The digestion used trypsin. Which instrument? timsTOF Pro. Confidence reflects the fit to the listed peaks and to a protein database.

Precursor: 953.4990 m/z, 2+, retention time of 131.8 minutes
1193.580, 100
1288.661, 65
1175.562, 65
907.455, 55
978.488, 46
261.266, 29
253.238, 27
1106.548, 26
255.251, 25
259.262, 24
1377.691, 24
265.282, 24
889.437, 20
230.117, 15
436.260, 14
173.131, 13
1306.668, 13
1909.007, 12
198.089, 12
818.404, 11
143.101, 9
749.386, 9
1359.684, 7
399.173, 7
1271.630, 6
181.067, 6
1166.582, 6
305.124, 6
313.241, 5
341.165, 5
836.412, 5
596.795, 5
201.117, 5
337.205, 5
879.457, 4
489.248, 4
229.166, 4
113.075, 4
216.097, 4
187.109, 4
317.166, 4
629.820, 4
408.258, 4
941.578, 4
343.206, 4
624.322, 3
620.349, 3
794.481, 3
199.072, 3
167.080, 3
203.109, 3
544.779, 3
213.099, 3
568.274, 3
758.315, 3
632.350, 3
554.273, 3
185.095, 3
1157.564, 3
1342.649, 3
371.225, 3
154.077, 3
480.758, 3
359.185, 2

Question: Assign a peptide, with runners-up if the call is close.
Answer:
1) (+304.21)-MPSESAAQSLAVSLPN	0.99

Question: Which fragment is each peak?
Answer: {"1193.58": "b9", "1288.66": "b10-H2O", "1175.56": "b9-H2O", "907.46": "b6", "978.49": "b7", "1106.55": "b8", "1377.69": "b11", "889.44": "b6-H2O", "230.12": "y2", "436.26": "b1", "1306.67": "b10", "198.09": "int QS-H2O", "818.40": "b5-H2O", "749.39": "b4", "1359.68": "b11-H2O", "836.41": "b5", "879.46": "a6", "216.10": "int QS", "187.11": "int VS", "408.26": "a1", "620.35": "b3"}

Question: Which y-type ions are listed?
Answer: y2.